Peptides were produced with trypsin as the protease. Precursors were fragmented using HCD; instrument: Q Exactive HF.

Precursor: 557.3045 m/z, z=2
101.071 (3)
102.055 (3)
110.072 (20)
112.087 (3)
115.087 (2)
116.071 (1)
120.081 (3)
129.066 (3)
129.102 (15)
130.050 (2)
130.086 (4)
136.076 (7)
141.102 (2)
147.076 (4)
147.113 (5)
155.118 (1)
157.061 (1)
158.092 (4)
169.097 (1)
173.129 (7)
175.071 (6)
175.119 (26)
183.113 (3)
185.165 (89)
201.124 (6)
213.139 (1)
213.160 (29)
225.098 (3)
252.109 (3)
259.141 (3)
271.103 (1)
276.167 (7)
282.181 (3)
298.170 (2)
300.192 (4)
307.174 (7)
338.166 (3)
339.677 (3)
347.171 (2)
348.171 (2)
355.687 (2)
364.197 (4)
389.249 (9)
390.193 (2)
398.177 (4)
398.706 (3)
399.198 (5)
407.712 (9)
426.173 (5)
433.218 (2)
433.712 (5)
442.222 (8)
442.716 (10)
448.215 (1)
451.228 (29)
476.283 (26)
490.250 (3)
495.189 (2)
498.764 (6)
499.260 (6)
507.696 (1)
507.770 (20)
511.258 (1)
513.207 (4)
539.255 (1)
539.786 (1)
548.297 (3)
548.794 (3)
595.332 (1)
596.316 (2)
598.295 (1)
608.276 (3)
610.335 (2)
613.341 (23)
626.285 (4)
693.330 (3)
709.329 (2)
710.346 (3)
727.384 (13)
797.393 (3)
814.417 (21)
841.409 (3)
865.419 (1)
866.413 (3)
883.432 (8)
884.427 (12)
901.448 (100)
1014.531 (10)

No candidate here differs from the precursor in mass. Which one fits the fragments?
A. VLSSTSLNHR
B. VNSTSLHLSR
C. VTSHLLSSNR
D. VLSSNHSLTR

Answer: D, VLSSNHSLTR. A count of matched b and y ions gives 11 for A, 3 for B, 4 for C and 16 for D.

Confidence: almost certain
Peak assignments: 175.119 = y1, 276.167 = y2, 389.249 = y3, 476.283 = y4, 613.341 = y5, 307.174 = y5++, 727.384 = y6, 364.197 = y6++, 814.417 = y7, 407.712 = y7++, 901.448 = y8, 451.228 = y8++, 1014.531 = y9, 507.770 = y9++, 213.160 = b2, 300.192 = b3, 158.092 = y1-NH3, 259.141 = y2-NH3, 595.332 = y5-H2O, 596.316 = y5-NH3, 298.170 = y5-H2O++, 355.687 = y6-NH3++, 797.393 = y7-NH3, 398.706 = y7-H2O++, 399.198 = y7-NH3++, 883.432 = y8-H2O, 884.427 = y8-NH3, 442.222 = y8-H2O++, 442.716 = y8-NH3++, 498.764 = y9-H2O++, 499.260 = y9-NH3++, 282.181 = b3-H2O, 185.165 = a2, 548.297 = precursor-H2O++, 548.794 = precursor-NH3++, 147.076 = int(SS-CO), 157.061 = int(SS-H2O), 173.129 = int(LS-CO), 175.071 = int(SS), 183.113 = int(LS-H2O), 201.124 = int(LS), 225.098 = int(HS), 252.109 = int(NH), 426.173 = int(SSNH), 110.072 = immonium H, 112.087 = immonium R-NH3